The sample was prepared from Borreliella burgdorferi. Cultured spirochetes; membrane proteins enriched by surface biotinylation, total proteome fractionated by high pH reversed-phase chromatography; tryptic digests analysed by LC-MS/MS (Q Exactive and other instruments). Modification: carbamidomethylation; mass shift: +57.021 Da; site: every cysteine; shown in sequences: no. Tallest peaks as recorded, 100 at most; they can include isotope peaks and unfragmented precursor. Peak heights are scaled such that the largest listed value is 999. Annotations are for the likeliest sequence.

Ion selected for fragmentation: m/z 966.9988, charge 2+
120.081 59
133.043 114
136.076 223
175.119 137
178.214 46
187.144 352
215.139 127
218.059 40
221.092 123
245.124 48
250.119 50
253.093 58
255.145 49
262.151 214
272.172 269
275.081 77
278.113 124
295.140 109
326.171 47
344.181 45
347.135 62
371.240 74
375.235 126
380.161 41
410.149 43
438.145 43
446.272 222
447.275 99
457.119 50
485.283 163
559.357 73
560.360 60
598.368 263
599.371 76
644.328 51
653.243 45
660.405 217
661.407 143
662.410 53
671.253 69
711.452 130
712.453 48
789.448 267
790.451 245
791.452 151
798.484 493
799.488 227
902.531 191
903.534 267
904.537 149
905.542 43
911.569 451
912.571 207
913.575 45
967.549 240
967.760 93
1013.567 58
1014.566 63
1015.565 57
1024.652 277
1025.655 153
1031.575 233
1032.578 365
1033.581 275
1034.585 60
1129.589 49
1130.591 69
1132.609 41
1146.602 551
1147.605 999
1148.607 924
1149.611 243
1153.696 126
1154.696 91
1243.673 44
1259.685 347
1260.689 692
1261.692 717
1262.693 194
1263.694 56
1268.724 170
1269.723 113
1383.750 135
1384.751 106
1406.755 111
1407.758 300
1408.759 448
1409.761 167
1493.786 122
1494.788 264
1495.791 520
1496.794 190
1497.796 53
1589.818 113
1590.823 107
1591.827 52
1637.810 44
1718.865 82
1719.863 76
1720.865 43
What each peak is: none made
Candidates: no peptide assigned
Precursor neutral mass: 1931.983 Da